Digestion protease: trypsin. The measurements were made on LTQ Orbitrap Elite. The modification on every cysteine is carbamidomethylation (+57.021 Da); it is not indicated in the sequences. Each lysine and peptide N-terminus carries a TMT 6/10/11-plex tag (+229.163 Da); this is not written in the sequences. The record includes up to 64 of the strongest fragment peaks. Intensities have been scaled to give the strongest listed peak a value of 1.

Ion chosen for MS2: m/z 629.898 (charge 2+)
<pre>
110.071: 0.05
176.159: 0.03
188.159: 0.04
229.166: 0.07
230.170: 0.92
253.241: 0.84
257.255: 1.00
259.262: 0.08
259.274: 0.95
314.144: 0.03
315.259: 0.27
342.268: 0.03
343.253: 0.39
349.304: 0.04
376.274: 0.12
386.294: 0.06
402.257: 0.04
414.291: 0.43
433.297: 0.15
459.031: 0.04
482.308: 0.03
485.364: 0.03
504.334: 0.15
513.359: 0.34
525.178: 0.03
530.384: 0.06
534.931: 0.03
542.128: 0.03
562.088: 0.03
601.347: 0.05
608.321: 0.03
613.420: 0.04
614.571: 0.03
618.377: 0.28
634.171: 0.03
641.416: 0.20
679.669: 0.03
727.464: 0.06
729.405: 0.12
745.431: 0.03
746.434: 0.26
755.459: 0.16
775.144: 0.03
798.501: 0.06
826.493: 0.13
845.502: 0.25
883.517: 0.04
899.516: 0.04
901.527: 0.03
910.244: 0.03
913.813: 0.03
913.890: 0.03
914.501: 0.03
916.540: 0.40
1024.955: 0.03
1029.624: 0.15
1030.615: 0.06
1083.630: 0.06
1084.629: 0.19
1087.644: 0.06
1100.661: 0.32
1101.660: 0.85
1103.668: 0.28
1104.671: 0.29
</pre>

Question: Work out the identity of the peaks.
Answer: 376.274 is y1+, 433.297 is y2+, 504.334 is y3+, 618.377 is y4+, 746.434 is y5+, 845.502 is y6+, 916.540 is y7+, 343.253 is b1+, 414.291 is b2+, 513.359 is b3+, 641.416 is b4+, 755.459 is b5+, 826.493 is b6+, 883.517 is b7+, 601.347 is y4-NH3+, 729.405 is y5-NH3+, 899.516 is y7-NH3+, 315.259 is a1+, 386.294 is a2+, 485.364 is a3+, 613.420 is a4+, 727.464 is a5+, 798.501 is a6+, 314.144 is int QNA, 230.170 is intact tag

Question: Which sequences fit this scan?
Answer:
1. LAVQNAGK - 0.99

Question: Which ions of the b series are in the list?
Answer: b1, b2, b3, b4, b5, b6 and b7.

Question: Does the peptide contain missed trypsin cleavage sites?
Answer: Missed sites: 0.

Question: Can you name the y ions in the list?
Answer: y1, y2, y3, y4, y5, y6 and y7.